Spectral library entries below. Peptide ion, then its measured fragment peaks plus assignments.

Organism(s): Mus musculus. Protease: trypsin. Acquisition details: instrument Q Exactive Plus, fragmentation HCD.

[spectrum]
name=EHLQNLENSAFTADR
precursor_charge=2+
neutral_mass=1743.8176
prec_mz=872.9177
Product m/z	Int. (%)	label
129.103	9
147.113	9
166.062	10
175.119	47	y1
187.145	7
221.103	23
242.151	9	int(LQ)
244.094	8	int(EN)
244.167	16
249.099	78	b2-H2O
250.081	7
251.151	7	int(HL)
267.109	100	b2
311.171	10
318.142	13
325.188	9
329.184	12
331.127	7	int(ENS)
339.203	19
345.161	10
356.192	7	int(LQN)
361.187	9	y3
362.182	30	b3-H2O
379.210	8	int(HLQ)
380.193	71	b3
462.236	10	y4
490.242	11	b4-H2O
508.253	9	b4
528.281	26
604.288	15	b5-H2O
605.272	11	b5-NH3
609.303	15	y5
622.297	10	b5
628.345	12
667.313	7
680.337	10	y6
686.273	7
717.373	9	b6-H2O
767.372	16	y7
808.400	11	y14++
829.420	19
855.398	19
863.918	15	prec-H2O++
864.409	27
881.408	22	y8
930.493	7
947.416	8
982.417	9
993.435	7	y9-NH3
1010.455	43	y9
1028.464	9
1083.466	20
1087.549	7
1088.556	8
1099.509	13
1123.538	29	y10
1189.542	10
1212.581	9
1220.561	13	y11-NH3
1237.583	48	y11
1318.659	13
1348.621	25	y12-NH3
1365.643	51	y12
1478.724	48	y13
Certainty: near certain, 99%

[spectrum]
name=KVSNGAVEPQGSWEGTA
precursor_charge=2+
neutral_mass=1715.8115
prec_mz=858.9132
Product m/z	Int. (%)	label
120.081	13
129.103	47
130.065	30
130.086	12
143.082	29
147.113	30
159.077	21
159.092	58	immonium W
173.092	17	y2-H2O
173.128	15
175.119	22
191.085	30
191.103	19	y2
200.104	18
201.123	12
211.146	10	b2-NH3
226.120	15
227.103	14
229.118	11
230.114	30	y3-H2O
242.113	11
254.122	10
258.145	13
276.154	11
283.139	12	int(PQG)
284.125	25
316.129	17
333.179	16
341.147	19
359.157	17	y4-H2O
377.167	11	y4
397.257	20
429.209	10
430.230	100
460.185	11	int(GSWE)
517.263	47
557.309	10	b6
563.244	14	y5
568.787	12	b12-H2O++
600.276	17
628.379	10	a7
632.288	20
656.377	38	b7
685.284	15
713.358	17
753.359	14
767.403	12	b8-H2O
768.385	18	b8-NH3
785.417	82	b8
831.498	13
841.461	13
882.430	10
914.396	18	y9-H2O
932.414	45	y9
982.478	18
1010.528	28	b10
1082.547	15
1097.466	12
1136.574	12	b12-H2O
1137.572	17	b12-NH3
1154.593	33	b12
1340.658	18	b13
1469.717	13	b14
1498.603	15
Certainty: near certain, 99%

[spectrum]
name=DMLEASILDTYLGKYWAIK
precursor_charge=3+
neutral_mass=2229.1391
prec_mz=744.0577
Product m/z	Int. (%)	label
159.058	6
171.077	54
173.129	13	int(SI-CO)
185.165	7
188.283	6
190.053	6
197.128	8
199.180	8
201.124	19	int(SI)
215.139	17	int(LE-CO)
217.137	6
218.882	5
219.080	100	a2
229.121	9	int(LD)
243.135	32	int(LE)
247.075	96	b2
253.700	8
254.149	10
260.195	14	y2
270.107	10
330.165	8	int(LDT)
331.234	10	y3
360.158	18	b3
365.187	7
383.192	18
489.204	6	b4
517.316	8	y4
606.290	8
628.336	8
676.357	8
735.908	14	y12++
791.616	7
835.966	13	y14++
865.499	21	y7
871.477	17	y15++
936.008	10	y16++
978.588	17	y8
992.540	15	y17++
993.556	11
1106.048	7
1141.645	8	y9
1242.693	10	y10
1357.712	11	y11
1470.806	17	y12
Certainty: near certain, 99%

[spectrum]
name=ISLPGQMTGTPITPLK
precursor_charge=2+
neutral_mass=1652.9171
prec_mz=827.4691
Product m/z	Int. (%)	label
120.081	31
129.102	12	y1-H2O
130.087	7	y1-NH3
147.113	18	y1
155.082	6	int(PG)
172.108	6
173.129	7	a2
175.120	5
183.114	13	b2-H2O
183.150	17	int(LP-CO)
186.088	4	int(GQ)
191.118	6
200.139	9
201.124	20	b2
211.145	13	int(LP)
219.114	6
228.135	19
242.150	10
244.166	5
255.146	7
272.172	16
283.141	60	int(PGQ)
296.198	20	b3-H2O
341.219	5
357.250	62	y3
386.187	6
396.225	4	int(LPGQ)
414.182	16	int(PGQM)
458.301	20	y4
465.246	4
497.217	8
515.229	6	int(PGQMT)
519.273	24
584.825	5	y11-H2O++
585.324	5	y11-H2O++ isotope
655.289	13
661.863	19	y13-H2O++
668.436	45	y6
670.867	100	y13++
673.299	9
727.409	19	y14++
769.474	7
883.428	6
917.471	18
927.553	46	y9
940.482	7
963.526	5
966.471	6
984.484	10
1037.542	15
1058.594	37	y10
1064.545	5
1077.576	9
1078.575	11
1082.625	14
1083.630	16
1183.669	4
1184.661	5
1186.651	6	y11
1243.676	21	y12
1296.661	4
1312.728	4
1340.729	54	y13
1425.805	5
Certainty: near certain, 99%

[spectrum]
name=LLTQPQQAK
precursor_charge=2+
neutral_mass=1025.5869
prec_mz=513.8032
Product m/z	Int. (%)	label
72.082	34
73.992	16
74.000	4
74.003	4
74.061	8	immonium T
84.045	10	immonium Q-NH3
84.082	30	immonium K-NH3
86.097	100	immonium L/I
86.103	4
100.113	7
101.072	10	immonium Q
102.056	14
104.053	4
105.067	8
110.072	42
112.088	4
129.103	42	y1-H2O
130.087	10	y1-NH3
136.076	19
143.119	6
147.113	24	y1
157.097	5
169.134	8
171.114	5
173.093	4
173.129	10
175.120	21
193.109	12
199.181	25	a2
201.124	6	y2-NH3
216.099	11
218.150	7	y2
227.176	12	b2
228.134	9
230.113	5
269.106	11
272.172	22
322.163	7
370.690	19
380.141	7
418.267	6
431.238	4
442.238	10
470.276	12
505.246	6
530.331	7
571.322	26	y5
584.350	8
610.226	5
612.349	16
630.347	8
643.315	16
682.352	4	y6-NH3
698.828	6
699.409	9
711.415	5
740.371	12
751.409	5
759.388	7
800.430	13	y7
802.406	4
810.441	4
813.412	4
890.426	8
Certainty: very likely, 95%